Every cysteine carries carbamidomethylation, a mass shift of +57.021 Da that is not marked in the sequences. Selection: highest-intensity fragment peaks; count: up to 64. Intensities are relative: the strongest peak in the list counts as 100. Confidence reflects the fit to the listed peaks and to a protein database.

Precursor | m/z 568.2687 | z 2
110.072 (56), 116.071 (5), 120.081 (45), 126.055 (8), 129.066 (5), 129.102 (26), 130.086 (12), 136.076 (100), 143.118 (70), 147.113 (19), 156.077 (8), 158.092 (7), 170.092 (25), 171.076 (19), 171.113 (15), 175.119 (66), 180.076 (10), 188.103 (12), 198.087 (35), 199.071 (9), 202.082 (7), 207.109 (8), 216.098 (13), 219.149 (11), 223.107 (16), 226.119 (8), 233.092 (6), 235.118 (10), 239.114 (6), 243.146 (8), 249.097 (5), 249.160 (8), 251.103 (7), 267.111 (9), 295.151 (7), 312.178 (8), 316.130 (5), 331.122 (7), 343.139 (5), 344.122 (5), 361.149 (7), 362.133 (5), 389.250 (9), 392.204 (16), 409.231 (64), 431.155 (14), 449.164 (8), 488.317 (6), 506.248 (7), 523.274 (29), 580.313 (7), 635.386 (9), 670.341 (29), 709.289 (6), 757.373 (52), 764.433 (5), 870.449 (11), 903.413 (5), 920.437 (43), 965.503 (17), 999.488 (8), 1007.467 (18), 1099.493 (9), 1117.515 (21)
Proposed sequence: QSYSFNPHR
Est. probability: 99%
Close rivals: none found
Mods: none
Error: +1.9 ppm
Matched intensity: 62%
Cleavages seen: 8 of 8
Order not shown by the fragments: none
Explained peaks:
mz,ion
110.072,immonium H
120.081,immonium F
136.076,immonium Y
158.092,y(1)-NH3
175.119,y(1)
188.103,a(2)
198.087,b(2)-H2O
199.071,b(2)-NH3
216.098,b(2)
223.107,internal SY-CO
233.092,internal SY-H2O
235.118,internal PH
251.103,internal SY
295.151,y(2)-NH3
312.178,y(2)
361.149,b(3)-H2O
362.133,b(3)-NH3
392.204,y(3)-NH3
409.231,y(3)
449.164,b(4)-NH3
506.248,y(4)-NH3
523.274,y(4)
670.341,y(5)
709.289,b(6)-H2O
757.373,y(6)
903.413,y(7)-NH3
920.437,y(7)
1007.467,y(8)

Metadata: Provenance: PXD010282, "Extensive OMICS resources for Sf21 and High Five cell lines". Species listed for the study: Spodoptera frugiperda and Trichoplusia ni. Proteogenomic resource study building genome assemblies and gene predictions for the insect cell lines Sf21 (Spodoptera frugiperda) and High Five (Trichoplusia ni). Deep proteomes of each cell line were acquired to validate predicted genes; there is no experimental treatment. Sample conditions: strain: Sf21; material: cells; extract: tryptic peptides, high pH reversed-phase prefractionated; method: MaxQuant Andromeda peak list, HCD FTMS. The protease here was trypsin. Peaks come from MaxQuant's processed lists, in which most multiply charged fragments are given as 1+.